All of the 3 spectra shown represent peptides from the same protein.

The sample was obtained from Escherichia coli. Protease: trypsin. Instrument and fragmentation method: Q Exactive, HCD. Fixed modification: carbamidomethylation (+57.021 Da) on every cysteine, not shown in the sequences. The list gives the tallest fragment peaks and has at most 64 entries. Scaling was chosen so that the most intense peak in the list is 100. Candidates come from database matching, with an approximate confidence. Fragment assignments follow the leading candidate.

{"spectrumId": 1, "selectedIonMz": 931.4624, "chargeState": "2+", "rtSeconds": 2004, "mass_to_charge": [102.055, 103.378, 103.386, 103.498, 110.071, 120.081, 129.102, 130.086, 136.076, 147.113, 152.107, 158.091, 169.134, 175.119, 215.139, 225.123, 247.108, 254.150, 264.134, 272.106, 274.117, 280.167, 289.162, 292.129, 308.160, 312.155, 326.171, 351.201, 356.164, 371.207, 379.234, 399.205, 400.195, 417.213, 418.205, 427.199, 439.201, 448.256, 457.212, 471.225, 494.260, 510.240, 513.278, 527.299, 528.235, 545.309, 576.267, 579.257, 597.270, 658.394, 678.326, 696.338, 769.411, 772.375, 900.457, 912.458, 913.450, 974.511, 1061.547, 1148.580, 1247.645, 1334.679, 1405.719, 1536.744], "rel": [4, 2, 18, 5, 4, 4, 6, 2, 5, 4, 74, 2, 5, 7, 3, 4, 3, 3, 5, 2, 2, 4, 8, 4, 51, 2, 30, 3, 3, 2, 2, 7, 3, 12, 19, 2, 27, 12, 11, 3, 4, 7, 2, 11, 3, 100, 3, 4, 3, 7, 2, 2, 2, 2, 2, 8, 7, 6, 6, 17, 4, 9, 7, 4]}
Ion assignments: 147.113 y1 +K, 351.201 y3 +GF, 448.256 y4 +P, 545.309 y5 +P, 658.394 y6 +L, 974.511 y9 +GMQ, 1061.547 y10 +S, 1148.580 y11 +S, 1247.645 y12 +V, 1334.679 y13 +S, 1405.719 y14 +A, 1536.744 y15 +M, 326.171 b2 +EK[Crotonyl], 457.212 b3 +M, 129.102 y1-H2O, 130.086 y1-NH3, 900.457 y8-NH3, 308.160 b2-H2O, 439.201 b3-H2O, 510.240 b4-H2O, 597.270 b5-H2O, 696.338 b6-H2O, 102.055 a1, 399.205 int K[Crotonyl]MA, 120.081 immonium F
Best match: EK[Crotonyl]MASVSSGMQLPPGFK
Match confidence: 0.99

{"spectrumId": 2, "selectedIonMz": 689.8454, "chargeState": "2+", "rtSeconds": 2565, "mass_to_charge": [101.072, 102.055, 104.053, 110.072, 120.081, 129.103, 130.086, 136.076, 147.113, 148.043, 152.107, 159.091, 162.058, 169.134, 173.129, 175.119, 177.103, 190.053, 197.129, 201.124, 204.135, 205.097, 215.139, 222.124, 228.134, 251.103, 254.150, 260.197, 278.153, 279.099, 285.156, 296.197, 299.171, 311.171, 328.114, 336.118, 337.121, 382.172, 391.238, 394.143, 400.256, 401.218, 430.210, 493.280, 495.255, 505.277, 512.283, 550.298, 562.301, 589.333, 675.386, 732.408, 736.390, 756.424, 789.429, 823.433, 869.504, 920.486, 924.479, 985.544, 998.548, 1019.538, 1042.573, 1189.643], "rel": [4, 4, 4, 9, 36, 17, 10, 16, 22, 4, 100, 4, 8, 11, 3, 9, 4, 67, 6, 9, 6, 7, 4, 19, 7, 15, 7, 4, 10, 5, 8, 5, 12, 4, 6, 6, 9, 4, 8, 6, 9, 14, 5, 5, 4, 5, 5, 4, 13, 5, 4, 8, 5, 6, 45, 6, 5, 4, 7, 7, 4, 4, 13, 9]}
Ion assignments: 147.113 y1 +K, 278.153 y2 +M, 391.238 y3 +L, 505.277 y4 +N, 562.301 y5 +G, 675.386 y6 +L, 732.408 y7 +G, 789.429 y8 +G, 985.544 y9 +K[Crotonyl], 493.280 y9(2+), 1042.573 y10 +G, 1189.643 y11 +F, 190.053 b1 +[Acetyl]-M[Oxidation], 337.121 b2 +F, 394.143 b3 +G, 129.103 y1-H2O, 130.086 y1-NH3, 162.058 a1, 177.103 int FG-CO, 205.097 int FG, 228.134 int NL, 254.150 int GK[Crotonyl], 285.156 int LGN, 311.171 int GK[Crotonyl]G, 401.218 int FGK[Crotonyl], 104.053 immonium M, 120.081 immonium F
Best match: [Acetyl]-M[Oxidation]FGK[Crotonyl]GGLGNLMK
Match confidence: 0.99
Likely interfering peptide: DYGVGSDVYSVTSFTELAR [z=3] - 175.119 y1, 279.099 b2, 336.118 b3, 589.333 y5, 823.433 y7, 924.479 y8

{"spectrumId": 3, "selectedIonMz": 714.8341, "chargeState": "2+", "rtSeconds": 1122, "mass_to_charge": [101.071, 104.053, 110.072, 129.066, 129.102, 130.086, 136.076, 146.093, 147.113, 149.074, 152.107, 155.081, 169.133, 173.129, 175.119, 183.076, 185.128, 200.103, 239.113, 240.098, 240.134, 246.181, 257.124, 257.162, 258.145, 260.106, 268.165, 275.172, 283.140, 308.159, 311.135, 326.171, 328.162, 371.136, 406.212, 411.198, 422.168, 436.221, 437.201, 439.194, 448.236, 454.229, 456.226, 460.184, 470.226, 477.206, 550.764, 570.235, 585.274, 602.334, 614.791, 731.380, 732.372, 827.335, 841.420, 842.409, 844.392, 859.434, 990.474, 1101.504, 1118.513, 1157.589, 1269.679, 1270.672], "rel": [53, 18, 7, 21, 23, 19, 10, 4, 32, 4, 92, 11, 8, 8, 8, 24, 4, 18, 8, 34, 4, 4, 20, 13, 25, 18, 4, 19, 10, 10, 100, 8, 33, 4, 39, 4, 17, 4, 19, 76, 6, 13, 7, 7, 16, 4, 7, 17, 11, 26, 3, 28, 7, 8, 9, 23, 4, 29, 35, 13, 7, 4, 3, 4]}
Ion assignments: 147.113 y1 +K, 275.172 y2 +Q, 406.212 y3 +M, 602.334 y4 +K[Crotonyl], 731.380 y5 +E, 859.434 y6 +Q, 990.474 y7 +M, 183.076 b2 +[Gln->pyro-Glu]-QA, 311.135 b3 +Q, 439.194 b4 +Q, 570.235 b5 +M, 827.335 b7 +QE, 129.102 y1-H2O, 130.086 y1-NH3, 257.162 y2-H2O, 258.145 y2-NH3, 841.420 y6-H2O, 842.409 y6-NH3, 1101.504 y8-NH3, 550.764 y8-H2O(2+), 614.791 y9-H2O(2+), 422.168 b4-NH3, 155.081 a2, 283.140 a3, 411.198 a4, 200.103 int AQ, 257.124 int QQ, 260.106 int QM, 308.159 int EK[Crotonyl]-H2O, 326.171 int EK[Crotonyl], 328.162 int AQQ, 436.221 int QEK[Crotonyl]-H2O, 454.229 int QEK[Crotonyl], 456.226 int K[Crotonyl]MQ, 585.274 int MQEK[Crotonyl], 101.071 immonium Q, 104.053 immonium M
Best match: [Gln->pyro-Glu]-QAQQMQEK[Crotonyl]MQK
Match confidence: 0.99

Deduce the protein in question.
Nucleoid-associated protein YbaB (ybaB, P0A8B7).

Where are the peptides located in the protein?
MFGKGGLGNLMK (1-12), QAQQMQEKMQK (13-23), EKMASVSSGMQLPPGFK (90-106).

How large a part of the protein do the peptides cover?
The covered part amounts to 40 of 109 residues (37%).